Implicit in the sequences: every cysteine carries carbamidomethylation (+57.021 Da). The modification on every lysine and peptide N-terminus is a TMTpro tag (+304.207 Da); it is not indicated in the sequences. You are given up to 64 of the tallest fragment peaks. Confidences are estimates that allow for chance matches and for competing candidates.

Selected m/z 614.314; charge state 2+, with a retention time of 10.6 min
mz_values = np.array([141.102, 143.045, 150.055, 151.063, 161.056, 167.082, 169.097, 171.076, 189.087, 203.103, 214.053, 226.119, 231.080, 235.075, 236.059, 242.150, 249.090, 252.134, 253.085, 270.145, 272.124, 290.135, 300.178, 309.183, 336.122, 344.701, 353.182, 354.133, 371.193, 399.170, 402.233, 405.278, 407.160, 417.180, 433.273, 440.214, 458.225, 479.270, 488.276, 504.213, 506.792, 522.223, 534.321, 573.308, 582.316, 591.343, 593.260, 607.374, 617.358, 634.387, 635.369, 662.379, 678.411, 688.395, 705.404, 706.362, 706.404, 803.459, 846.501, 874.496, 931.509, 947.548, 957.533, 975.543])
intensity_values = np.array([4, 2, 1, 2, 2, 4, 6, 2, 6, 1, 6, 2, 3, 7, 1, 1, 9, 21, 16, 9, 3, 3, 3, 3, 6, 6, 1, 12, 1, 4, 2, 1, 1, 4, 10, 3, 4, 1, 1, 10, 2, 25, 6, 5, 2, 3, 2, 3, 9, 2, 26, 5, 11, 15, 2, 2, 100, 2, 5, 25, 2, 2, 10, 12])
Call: QTTAPATM[Oxidation]S
Estimated confidence: 0.99
Other contenders: nothing close
Formula: C44[13C]7H87N11[15N]2O19S
Explained intensity: 84%
Protein match: Calcium/calmodulin-dependent protein kinase type II subunit beta (Camk2b, P28652)
Position in protein: 319-327
Species: Mus musculus
Observed mass: 1226.613 Da
Residues the ladder does not order: M8-S9
Fragment annotation: 253.085: y2+ +M[Oxidation]S; 354.133: y3+ +T; 522.223: y5+ +PA; 593.260: y6+ +A; 433.273: b1+ +Q; 534.321: b2+ +T; 635.369: b3+ +T; 706.404: b4+ +A; 803.459: b5+ +P; 874.496: b6+ +A; 975.543: b7+ +T; 189.087: y2-CH4SO+; 235.075: y2-H2O+; 290.135: y3-CH4SO+; 336.122: y3-H2O+; 407.160: y4-H2O+; 458.225: y5-CH4SO+; 504.213: y5-H2O+; 617.358: b3-H2O+; 688.395: b4-H2O+; 957.533: b7-H2O+; 405.278: a1+; 607.374: a3+; 678.411: a4+; 846.501: a6+; 947.548: a7+; 582.316: parent-CH4SO++; 141.102: int(AP-CO); 169.097: int(AP); 203.103: int(TT); 231.080: int(TM[Oxidation]-H2O); 249.090: int(TM[Oxidation]); 252.134: int(TAP-H2O); 270.145: int(TAP); 371.193: int(TTAP); 417.180: int(PATM[Oxidation])

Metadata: Sample organism: Mus musculus. Sample conditions: extract: streptavidin-enriched biotinylated proteins; fraction: fraction 4. The digest was prepared with trypsin. Fragmentation was carried out by HCD.